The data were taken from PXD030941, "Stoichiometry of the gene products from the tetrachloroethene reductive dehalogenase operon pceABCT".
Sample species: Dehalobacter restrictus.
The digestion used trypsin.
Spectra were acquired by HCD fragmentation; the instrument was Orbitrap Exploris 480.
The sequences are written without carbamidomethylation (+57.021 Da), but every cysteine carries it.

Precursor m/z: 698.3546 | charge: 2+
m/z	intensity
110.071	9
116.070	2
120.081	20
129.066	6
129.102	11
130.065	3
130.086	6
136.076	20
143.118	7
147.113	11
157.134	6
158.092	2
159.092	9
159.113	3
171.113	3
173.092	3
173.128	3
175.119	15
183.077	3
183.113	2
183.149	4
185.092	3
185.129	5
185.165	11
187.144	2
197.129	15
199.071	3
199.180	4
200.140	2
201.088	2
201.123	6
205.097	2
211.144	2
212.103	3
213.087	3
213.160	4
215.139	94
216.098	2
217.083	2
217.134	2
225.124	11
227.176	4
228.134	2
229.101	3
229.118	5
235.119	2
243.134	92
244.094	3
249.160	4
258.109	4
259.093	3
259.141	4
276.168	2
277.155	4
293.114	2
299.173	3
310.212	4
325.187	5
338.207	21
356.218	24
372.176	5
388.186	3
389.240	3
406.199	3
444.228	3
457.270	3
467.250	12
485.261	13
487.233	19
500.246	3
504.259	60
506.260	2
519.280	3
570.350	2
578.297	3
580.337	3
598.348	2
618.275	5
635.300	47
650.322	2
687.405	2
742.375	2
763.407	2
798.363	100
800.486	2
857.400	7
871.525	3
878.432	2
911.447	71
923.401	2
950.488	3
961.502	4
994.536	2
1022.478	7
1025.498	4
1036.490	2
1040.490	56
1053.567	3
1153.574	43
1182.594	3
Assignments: 175.119 (y1); 276.168 (y2); 504.259 (y4); 635.300 (y5); 798.363 (y6); 911.447 (y7); 1040.490 (y8); 1153.574 (y9); 243.134 (b2); 356.218 (b3); 485.261 (b4); 598.348 (b5); 158.092 (y1-NH3); 259.141 (y2-NH3); 487.233 (y4-NH3); 618.275 (y5-NH3); 1022.478 (y8-H2O); 225.124 (b2-H2O); 338.207 (b3-H2O); 467.250 (b4-H2O); 580.337 (b5-H2O); 215.139 (a2); 570.350 (a5); 199.180 (internal IL-CO); 227.176 (internal IL); 229.101 (internal MP); 249.160 (internal LY-CO); 277.155 (internal LY); 388.186 (internal ELY-H2O); 406.199 (internal ELY); 519.280 (internal LELY); 136.076 (Y immonium)
Interpretation: EILELYMPMTR
Posterior probability: 99%
Molecular formula: C62H102N14O18S2
Monoisotopic mass: 1394.6938 Da
Cleavages seen: 8 of 10
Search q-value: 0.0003
Source protein: Precorrin-2 C(20)-methyltransferase (cobI, A0A857DKG3)
Location: 58-68
Taxon: Dehalobacter restrictus
Measured neutral mass: 1394.695 Da
Order not fixed by the main ion series: E1-I2, P8-M9